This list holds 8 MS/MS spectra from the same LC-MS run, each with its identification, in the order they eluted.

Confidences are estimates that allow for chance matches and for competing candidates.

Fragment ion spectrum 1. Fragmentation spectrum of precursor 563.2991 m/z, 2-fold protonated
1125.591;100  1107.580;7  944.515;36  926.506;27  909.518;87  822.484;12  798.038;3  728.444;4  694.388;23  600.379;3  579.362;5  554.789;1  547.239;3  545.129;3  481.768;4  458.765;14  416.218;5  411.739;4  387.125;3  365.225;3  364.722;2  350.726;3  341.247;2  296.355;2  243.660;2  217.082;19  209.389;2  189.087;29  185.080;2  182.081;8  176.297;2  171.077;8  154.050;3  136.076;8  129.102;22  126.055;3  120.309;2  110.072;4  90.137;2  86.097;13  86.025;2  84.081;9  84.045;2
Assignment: SESKDRKLY (firm)
Bonds covered: 6 of 8
Species: Homo sapiens
Identified fragments: {"Imm-E-18": 84.05, "Imm-K-17": 84.08, "Imm-L/I": 86.10, "Imm-Y": 136.08, "y1": 182.08, "a2": 189.09, "b2": 217.08, "b7(2+)": 416.22, "b5": 547.24, "p-17(2+)": 554.79, "y4": 579.36, "y5": 694.39, "y6": 822.48, "y7": 909.52, "b8-18": 926.51, "b8": 944.52, "p": 1125.59}

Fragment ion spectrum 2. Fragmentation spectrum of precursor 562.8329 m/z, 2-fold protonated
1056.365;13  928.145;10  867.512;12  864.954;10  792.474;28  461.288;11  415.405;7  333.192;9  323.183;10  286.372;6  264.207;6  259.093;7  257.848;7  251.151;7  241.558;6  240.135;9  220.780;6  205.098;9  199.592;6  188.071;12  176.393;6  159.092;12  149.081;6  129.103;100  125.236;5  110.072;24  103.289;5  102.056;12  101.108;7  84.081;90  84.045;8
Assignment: KEVLHGKKW (firm)
Bonds covered: 3 of 8
Species: Homo sapiens
Identified fragments: {"Imm-E-18": 84.05, "Imm-K-17": 84.08, "a1": 101.11, "Imm-E": 102.06, "Imm-H": 110.07, "Imm-W": 159.09, "y1": 205.10, "b2-18": 240.14, "int. HGK": 323.18, "y2": 333.19, "y3": 461.29, "b7": 792.47}

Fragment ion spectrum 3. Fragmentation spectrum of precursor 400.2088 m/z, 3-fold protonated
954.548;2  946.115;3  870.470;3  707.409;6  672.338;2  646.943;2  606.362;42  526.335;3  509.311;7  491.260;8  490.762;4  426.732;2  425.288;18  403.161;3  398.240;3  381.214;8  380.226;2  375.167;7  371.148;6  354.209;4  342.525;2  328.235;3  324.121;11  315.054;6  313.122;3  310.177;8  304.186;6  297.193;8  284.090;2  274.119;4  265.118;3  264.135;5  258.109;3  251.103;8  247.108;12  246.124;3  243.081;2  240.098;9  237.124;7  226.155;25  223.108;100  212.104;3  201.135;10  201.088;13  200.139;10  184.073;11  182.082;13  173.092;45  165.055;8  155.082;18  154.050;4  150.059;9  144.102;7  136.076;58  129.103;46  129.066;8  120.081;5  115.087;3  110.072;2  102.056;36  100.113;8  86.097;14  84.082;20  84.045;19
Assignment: AEQYTPKAKY (firm)
Bonds covered: 8 of 9
Species: Homo sapiens
Identified fragments: {"Imm-E-18": 84.05, "Imm-K-17": 84.08, "Imm-E": 102.06, "Imm-Y": 136.08, "a2": 173.09, "y1": 182.08, "b2": 201.09, "int. PKA": 297.19, "y2": 310.18, "int. KAK": 328.24, "y6(2+)": 354.21, "y3": 381.21, "int. TPKA": 398.24, "int. PKAK": 425.29, "y7-18(2+)": 426.73, "y8-18(2+)": 490.76, "y8-17(2+)": 491.26, "y4": 509.31, "y5": 606.36, "y6": 707.41, "y7": 870.47}

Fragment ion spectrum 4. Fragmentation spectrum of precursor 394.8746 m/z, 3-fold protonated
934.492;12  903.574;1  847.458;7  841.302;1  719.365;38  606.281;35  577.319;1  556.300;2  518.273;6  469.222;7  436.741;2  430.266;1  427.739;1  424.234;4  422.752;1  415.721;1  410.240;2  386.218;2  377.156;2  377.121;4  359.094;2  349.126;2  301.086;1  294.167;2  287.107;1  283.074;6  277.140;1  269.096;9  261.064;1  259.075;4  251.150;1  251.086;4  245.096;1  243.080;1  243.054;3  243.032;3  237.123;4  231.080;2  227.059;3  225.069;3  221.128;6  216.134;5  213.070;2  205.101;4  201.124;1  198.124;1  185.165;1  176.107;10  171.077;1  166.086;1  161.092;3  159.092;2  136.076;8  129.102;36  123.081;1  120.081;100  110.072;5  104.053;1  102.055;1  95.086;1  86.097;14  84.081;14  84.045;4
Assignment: FTSKLHRMY (firm)
Bonds covered: 6 of 8
Species: Homo sapiens
Identified fragments: {"Imm-K-17": 84.08, "Imm-L/I": 86.10, "Imm-M": 104.05, "Imm-H": 110.07, "Imm-F": 120.08, "Imm-Y": 136.08, "int. SK-18": 198.12, "int. SK": 216.13, "a2": 221.13, "int. LH": 251.15, "int. HR": 294.17, "y6-17(2+)": 415.72, "y6(2+)": 424.23, "int. TSKL": 430.27, "y3": 469.22, "y8(2+)": 518.27, "y4": 606.28, "y5": 719.37, "y6": 847.46, "y7": 934.49}

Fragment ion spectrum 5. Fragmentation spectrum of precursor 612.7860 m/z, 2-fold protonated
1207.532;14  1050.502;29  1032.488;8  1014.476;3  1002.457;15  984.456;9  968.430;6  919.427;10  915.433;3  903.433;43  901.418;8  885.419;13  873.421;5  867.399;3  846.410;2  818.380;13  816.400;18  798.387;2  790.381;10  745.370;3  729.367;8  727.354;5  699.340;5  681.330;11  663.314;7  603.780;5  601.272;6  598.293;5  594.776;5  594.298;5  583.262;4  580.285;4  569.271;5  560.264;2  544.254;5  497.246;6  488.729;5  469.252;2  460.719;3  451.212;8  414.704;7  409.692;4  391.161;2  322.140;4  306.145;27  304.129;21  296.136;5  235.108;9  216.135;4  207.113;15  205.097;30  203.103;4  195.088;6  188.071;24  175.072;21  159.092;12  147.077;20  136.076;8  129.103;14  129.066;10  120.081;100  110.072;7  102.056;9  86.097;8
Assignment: SSFSSKGHTTW (firm)
Bonds covered: 10 of 10
Species: Homo sapiens
Identified fragments: {"Imm-H": 110.07, "Imm-F": 120.08, "a2": 147.08, "Imm-W": 159.09, "b2": 175.07, "int. GH": 195.09, "int. TT": 203.10, "y1": 205.10, "int. SF-28": 207.11, "int. SK": 216.14, "int. SF": 235.11, "int. GHT": 296.14, "b3-18": 304.13, "y2": 306.15, "b3": 322.14, "b4-18": 391.16, "b8(2+)": 409.69, "b9-18(2+)": 451.21, "y4": 544.25, "y10-18(2+)": 560.26, "y10(2+)": 569.27, "y5-18": 583.26, "y5": 601.27, "p-18(2+)": 603.78, "b7-18": 663.31, "y6": 729.37, "a8": 790.38, "y7-18": 798.39, "y7": 816.40, "b8": 818.38, "y8-18": 885.42, "b9-18": 901.42, "y8": 903.43, "b9": 919.43, "b10-18": 1002.46, "y9-18": 1032.49, "y9": 1050.50}

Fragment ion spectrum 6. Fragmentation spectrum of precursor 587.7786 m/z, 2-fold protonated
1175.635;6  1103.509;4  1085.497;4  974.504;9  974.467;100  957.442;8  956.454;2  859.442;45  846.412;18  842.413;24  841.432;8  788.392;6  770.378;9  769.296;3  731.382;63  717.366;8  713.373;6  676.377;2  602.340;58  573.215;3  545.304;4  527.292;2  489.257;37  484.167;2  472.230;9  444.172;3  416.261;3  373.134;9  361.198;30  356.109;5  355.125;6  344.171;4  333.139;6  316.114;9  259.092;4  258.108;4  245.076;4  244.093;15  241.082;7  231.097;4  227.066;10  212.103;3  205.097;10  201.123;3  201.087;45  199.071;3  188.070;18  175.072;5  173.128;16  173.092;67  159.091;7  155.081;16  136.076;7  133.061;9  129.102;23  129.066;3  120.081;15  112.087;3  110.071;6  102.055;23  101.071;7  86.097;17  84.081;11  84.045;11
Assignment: AEDQELQRW (firm)
Bonds covered: 8 of 8
Species: Homo sapiens
Identified fragments: {"Imm-E-18": 84.05, "Imm-L/I": 86.10, "Imm-Q": 101.07, "Imm-E": 102.06, "Imm-R-17": 112.09, "Imm-W": 159.09, "a2": 173.09, "b2": 201.09, "y1": 205.10, "int. ED-18": 227.07, "int. DQ": 244.09, "int. ED": 245.08, "int. QE": 258.11, "b3": 316.11, "y2-17": 344.17, "int. EDQ-18": 355.13, "y2": 361.20, "int. EDQ": 373.13, "b4": 444.17, "y3-17": 472.23, "y3": 489.26, "int. ELQR": 527.29, "b5": 573.22, "y4": 602.34, "y5-18": 713.37, "y5": 731.38, "y6-18": 841.43, "y6-17": 842.41, "y6": 859.44, "y7-18": 956.45, "y7-17": 957.44, "y7": 974.47, "y8-18": 1085.50, "y8": 1103.51}

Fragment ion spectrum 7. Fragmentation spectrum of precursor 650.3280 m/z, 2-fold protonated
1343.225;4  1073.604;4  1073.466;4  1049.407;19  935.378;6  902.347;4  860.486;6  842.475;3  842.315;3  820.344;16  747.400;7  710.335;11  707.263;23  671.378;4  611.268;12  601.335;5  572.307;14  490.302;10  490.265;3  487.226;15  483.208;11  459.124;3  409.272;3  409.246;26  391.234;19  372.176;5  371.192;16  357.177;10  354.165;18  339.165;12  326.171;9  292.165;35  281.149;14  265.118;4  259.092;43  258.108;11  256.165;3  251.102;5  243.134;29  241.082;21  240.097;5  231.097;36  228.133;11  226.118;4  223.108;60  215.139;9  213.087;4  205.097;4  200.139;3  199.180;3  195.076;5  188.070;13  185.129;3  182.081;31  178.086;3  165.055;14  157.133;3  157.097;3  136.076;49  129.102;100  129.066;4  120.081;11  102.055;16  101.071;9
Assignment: EELEQVYKVY (firm)
Bonds covered: 7 of 9
Species: Homo sapiens
Identified fragments: {"Imm-Q": 101.07, "a1": 102.06, "Imm-Y": 136.08, "y1": 182.08, "a2": 231.10, "b2-18": 241.08, "b2": 259.09, "y2": 281.15, "int. EQV-18": 339.17, "b3-18": 354.17, "int. EQV": 357.18, "int. LEQ": 371.19, "b3": 372.18, "y3-18": 391.23, "y3": 409.25, "b4-18": 483.21, "int. VYKV": 490.30, "y4": 572.31, "b5-18": 611.27, "y5": 671.38, "b6-18": 710.34}

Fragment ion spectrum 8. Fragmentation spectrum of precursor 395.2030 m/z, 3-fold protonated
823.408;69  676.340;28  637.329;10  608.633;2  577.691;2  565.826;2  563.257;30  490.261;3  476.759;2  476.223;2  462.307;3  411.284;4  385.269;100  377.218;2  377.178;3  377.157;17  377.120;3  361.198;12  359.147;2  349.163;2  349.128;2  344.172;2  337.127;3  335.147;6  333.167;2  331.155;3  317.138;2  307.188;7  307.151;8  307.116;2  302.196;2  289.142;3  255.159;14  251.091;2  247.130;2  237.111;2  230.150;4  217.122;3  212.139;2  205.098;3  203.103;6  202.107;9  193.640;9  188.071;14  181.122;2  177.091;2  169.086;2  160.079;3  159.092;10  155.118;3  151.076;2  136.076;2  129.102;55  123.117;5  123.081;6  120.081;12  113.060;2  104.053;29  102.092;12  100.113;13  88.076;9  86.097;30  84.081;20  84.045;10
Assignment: MTKFLSDRW (firm)
Bonds covered: 5 of 8
Species: Homo sapiens
Identified fragments: {"Imm-K-17": 84.08, "Imm-L/I": 86.10, "Imm-M": 104.05, "Imm-F": 120.08, "Imm-W": 159.09, "y1": 205.10, "y2-17": 344.17, "y2": 361.20, "int. TKF": 377.22, "y3": 476.22, "b8(2+)": 490.26, "y4": 563.26, "y5": 676.34, "b7": 823.41}

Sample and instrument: Material from Homo sapiens was analysed. Sample conditions: material: ovarian tumor tissue; clinical group: high-grade serous ovarian carcinoma; extract: MHC class I immunoprecipitated peptides (W6/32). Take into account that no protease digestion was applied to these peptides. The instrument used was Q Exactive HF.